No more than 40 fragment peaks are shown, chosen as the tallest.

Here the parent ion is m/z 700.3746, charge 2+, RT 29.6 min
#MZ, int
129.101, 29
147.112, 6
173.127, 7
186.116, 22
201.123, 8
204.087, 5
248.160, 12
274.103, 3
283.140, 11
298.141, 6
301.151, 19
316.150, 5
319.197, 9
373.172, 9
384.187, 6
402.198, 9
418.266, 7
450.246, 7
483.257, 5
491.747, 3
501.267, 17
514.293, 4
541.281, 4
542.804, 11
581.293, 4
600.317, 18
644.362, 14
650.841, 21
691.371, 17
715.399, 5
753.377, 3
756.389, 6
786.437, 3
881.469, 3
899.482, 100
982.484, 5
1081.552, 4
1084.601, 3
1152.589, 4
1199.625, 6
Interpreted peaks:
y1-H2O 129.101
y1 147.112
a2 173.127
b2 201.123
y2 248.160
internal-TDG 274.103
b3-H2O 298.141
internal-DGK 301.151
b3 316.150
y3 319.197
b4 373.172
internal-TDGK 402.198
y4 418.266
y9²⁺ 450.246
b5-H2O 483.257
b10²⁺ 491.747
b5 501.267
y10²⁺ 514.293
b11²⁺ 541.281
y11²⁺ 542.804
internal-P(+15.99)AAPEV 581.293
y12²⁺ 600.317
y6 644.362
y13²⁺ 650.841
prec-H2O²⁺ 691.371
y7 715.399
b8 756.389
y8 786.437
y9-H2O 881.469
y9 899.482
b10 982.484
b11 1081.552
y11 1084.601
b12 1152.589
y12 1199.625
Rank 1: VTDGKP(+15.99)AAPEVATK (very likely)
PTMs: oxidation on P6; Formula: C60H102N16O22; Precursor mass error: -0.6 ppm; Source protein: DUF4794 domain-containing protein (HPBE_LOCUS426, A0A183F2Q1); Location: 229-242; Taxon: Heligmosomoides polygyrus; Neutral mass: 1398.735 Da; Order taken from the database: P9-E10

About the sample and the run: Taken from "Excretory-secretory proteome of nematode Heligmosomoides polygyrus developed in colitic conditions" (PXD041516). Organism: Heligmosomoides polygyrus bakeri. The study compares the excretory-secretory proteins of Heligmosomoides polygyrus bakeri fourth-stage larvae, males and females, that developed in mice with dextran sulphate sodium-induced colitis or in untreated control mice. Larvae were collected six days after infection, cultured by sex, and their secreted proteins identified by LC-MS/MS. L4 larvae collected 6 days post infection, cultured in vitro by sex; excretory-secretory proteins trypsin digested; LC-MS/MS on LTQ Orbitrap Elite (HCD); Mascot search against NCBInr Nematoda. Sample conditions: material: excretory-secretory products; time: L4 stage (6 days post infection). Protein cleavage by trypsin. Which instrument? LTQ Orbitrap Elite.